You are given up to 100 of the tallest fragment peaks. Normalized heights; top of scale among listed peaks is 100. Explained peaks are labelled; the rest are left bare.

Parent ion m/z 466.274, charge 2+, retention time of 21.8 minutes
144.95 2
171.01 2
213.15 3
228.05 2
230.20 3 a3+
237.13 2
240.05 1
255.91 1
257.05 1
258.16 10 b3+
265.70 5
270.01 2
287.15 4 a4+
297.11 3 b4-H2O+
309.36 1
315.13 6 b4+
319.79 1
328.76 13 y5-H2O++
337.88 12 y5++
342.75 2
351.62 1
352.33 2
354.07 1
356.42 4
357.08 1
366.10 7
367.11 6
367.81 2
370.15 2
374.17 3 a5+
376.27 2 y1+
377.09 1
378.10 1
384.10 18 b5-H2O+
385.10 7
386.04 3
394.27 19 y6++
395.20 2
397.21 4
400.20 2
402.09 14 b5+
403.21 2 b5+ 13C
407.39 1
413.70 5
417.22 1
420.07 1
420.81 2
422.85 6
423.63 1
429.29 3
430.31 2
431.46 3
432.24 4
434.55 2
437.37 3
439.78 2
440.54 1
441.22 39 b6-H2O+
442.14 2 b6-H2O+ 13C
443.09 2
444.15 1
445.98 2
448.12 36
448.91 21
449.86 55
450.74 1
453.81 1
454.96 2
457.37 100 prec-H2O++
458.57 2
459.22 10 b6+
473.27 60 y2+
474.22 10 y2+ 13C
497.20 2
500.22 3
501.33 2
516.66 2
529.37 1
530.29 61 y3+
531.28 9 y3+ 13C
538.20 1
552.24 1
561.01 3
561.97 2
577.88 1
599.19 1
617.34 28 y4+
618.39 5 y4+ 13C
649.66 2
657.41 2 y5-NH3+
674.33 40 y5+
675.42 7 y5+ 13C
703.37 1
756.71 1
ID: SGLGSGPK(tmt) (0.99)
PTMs: a TMT 6/10/11-plex tag on K8
Formula: C37[13C]4H71N10[15N]O13
Monoisotopic mass: 930.5337 Da
Explained intensity: 65%
Cleavages seen: 6 of 7
From protein: Glutathione S-transferase 3, mitochondrial (MGST3, O14880)
Residues: 142-149
Species: Homo sapiens
Order not fixed by the main ion series: S1-G2

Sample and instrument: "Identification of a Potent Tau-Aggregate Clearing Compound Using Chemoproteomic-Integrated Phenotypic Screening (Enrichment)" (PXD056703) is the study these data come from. The sample was prepared from Homo sapiens. Conditions of this sample: strain: SH-SY5Y; material: cell lysate; extract: streptavidin enrichment of probe-labelled proteins. Proteins were digested with trypsin. Fragmentation: CID; instrument: Orbitrap Fusion Lumos. Expect fragment mass errors of up to 0.5 m/z.